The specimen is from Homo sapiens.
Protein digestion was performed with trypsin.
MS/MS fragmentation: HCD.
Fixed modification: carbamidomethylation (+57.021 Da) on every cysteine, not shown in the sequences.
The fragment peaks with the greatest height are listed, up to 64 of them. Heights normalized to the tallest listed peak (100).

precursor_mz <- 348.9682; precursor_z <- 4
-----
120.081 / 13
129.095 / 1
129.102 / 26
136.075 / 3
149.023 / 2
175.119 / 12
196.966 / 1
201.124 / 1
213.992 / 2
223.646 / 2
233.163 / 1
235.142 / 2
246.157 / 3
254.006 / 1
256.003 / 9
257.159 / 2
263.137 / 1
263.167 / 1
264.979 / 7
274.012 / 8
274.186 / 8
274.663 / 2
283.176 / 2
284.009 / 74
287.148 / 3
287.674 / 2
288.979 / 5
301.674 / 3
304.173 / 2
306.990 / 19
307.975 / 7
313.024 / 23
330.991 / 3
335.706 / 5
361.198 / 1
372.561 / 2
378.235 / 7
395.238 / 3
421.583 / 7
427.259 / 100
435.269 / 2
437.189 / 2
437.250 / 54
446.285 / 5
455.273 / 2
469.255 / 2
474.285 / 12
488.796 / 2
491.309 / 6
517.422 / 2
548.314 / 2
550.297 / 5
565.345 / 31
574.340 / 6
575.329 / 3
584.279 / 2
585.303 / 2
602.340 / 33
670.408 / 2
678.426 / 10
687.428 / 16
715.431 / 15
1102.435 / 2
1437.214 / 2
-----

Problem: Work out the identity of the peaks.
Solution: 175.12 -> y1 +R; 274.19 -> y2 +V; 437.25 -> y3 +Y; 565.35 -> y4 +K; 283.18 -> y4++; 678.43 -> y5 +I; 488.80 -> y8++ +GLQ; 378.24 -> y9+++ +R; 427.26 -> y10+++ +F; 474.29 -> b4; 715.43 -> b6 +LQ; 257.16 -> y2-NH3; 548.31 -> y4-NH3; 274.66 -> y4-NH3++; 395.24 -> y6-NH3++; 233.16 -> a2; 446.29 -> a4; 687.43 -> a6; 235.14 -> internal YV-CO; 263.14 -> internal YV; 361.20 -> internal FRG; 455.27 -> internal RGLQ; 120.08 -> imm(F); 136.08 -> imm(Y)

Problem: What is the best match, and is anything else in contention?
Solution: LFRGLQIKYVR
Match probability: 85%
Competing matches: LFRGQLIKYVR 15%
These differ by one swap of neighbours.

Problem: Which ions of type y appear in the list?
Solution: y1, y2, y3, y4, y5, y8, y9 and y10.

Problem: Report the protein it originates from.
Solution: Selenoprotein F (SELENOF, O60613), residues 115 to 125.

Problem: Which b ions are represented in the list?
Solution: b4 and b6.

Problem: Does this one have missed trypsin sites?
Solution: Cleavage did not occur after R3 and K8; the total is 2.